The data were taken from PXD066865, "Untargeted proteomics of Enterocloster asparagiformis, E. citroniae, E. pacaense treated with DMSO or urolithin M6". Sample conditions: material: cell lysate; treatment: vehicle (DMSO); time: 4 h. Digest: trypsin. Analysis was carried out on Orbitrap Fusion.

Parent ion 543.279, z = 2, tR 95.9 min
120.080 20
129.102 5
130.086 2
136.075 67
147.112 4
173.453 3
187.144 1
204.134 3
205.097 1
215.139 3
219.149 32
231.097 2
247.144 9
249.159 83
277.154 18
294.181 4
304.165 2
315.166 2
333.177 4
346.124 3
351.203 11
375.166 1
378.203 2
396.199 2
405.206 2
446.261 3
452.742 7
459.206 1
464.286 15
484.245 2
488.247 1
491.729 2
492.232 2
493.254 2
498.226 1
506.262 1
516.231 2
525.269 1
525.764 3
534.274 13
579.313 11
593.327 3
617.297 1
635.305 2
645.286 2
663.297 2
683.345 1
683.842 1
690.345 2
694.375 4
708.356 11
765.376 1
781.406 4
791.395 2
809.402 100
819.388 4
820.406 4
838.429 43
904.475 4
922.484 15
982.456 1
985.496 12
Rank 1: YLTEDLGFK
Probability correct: 0.99
Runners-up: n/a
PTMs: none; Formula: C51H76N10O16; Calculated mass: 1084.5441 Da; Bond coverage: 8 of 8; Order taken from the database: none
Peak assignments:
809.402 y7+
249.159 a2+
136.075 imm Y
120.080 imm F
277.154 b2+
464.286 y4+
922.484 y8+
534.274 precursor-H2O++
708.356 y6+
579.313 y5+
351.203 y3+
452.742 y8-H2O++
129.102 y1-H2O+
147.112 y1+
294.181 y2+
904.475 y8-H2O+
215.139 internal LT
346.124 internal TED
791.395 y7-H2O+
130.086 y1-NH3+
396.199 y7-H2O++
378.203 b3+
231.097 internal TE
405.206 y7++
690.345 y6-H2O+
205.097 internal GF
187.144 internal LT-CO
459.206 internal LTED